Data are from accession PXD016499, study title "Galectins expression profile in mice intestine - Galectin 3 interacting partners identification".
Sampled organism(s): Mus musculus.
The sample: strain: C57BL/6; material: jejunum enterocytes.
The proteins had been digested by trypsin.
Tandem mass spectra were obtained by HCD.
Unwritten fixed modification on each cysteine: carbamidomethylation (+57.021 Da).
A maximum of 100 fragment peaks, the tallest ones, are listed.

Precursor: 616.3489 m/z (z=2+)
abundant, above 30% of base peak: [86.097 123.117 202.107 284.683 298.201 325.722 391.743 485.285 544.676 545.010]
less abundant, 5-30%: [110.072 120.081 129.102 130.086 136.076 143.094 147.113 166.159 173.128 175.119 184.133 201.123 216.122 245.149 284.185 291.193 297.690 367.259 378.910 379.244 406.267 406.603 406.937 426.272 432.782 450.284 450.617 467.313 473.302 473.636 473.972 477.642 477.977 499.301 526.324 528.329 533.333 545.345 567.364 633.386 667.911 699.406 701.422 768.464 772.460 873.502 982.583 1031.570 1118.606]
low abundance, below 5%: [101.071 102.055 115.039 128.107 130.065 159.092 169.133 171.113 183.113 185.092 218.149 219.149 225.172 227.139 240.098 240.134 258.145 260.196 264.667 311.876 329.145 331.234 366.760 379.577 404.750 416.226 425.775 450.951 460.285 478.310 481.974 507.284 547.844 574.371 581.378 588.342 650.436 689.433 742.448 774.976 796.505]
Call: ISGTTALQEALK
Confidence: 90%
Calculated monoisotopic mass: 1230.6820 Da | Precursor mass error: +1.0 ppm | Bonds covered: 10 of 11 | Measured neutral mass: 1230.683 Da
Matched peaks:
86.097: Imm-L/I
129.102: y1-18
173.128: a2
201.123: b2
147.113: y1
1118.606: y11
701.422: y6
1031.570: y10
130.086: y1-17
873.502: y8
772.460: y7
240.134: b3-18
102.055: Imm-E
101.071: Imm-Q
588.342: y5
331.234: y3
507.284: y10-18(2+)
183.113: b2-18
260.196: y2
258.145: b3